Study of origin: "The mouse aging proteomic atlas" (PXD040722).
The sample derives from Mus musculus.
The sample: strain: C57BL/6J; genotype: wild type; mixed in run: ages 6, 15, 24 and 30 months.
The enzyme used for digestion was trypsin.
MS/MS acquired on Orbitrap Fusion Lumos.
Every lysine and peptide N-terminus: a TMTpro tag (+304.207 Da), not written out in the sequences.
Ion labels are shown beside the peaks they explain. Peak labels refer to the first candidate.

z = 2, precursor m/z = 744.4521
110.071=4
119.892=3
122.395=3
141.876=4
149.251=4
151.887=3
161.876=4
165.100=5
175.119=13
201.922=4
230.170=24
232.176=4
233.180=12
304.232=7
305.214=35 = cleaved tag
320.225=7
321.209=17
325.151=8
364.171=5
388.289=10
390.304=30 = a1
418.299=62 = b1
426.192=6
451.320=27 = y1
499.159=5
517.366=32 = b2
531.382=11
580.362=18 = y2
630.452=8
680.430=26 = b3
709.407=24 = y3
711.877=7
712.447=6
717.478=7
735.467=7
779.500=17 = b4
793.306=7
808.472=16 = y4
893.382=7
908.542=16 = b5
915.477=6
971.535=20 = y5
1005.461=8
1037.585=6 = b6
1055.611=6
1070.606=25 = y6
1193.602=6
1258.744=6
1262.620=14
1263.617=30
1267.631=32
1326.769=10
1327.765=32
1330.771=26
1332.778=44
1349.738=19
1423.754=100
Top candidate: IVYVEEK
Match confidence: 99%
Alternative assignments: none
Modified residues: only the fixed ones
Chemical formula: C57[13C]14H116N10[15N]4O19
Intensity explained: 39%
Bonds covered: 6 of 6
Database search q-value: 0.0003
From protein: Protein-glutamine gamma-glutamyltransferase K (Tgm1, Q9JLF6)
Species: Mus musculus
Order not shown by the fragments: none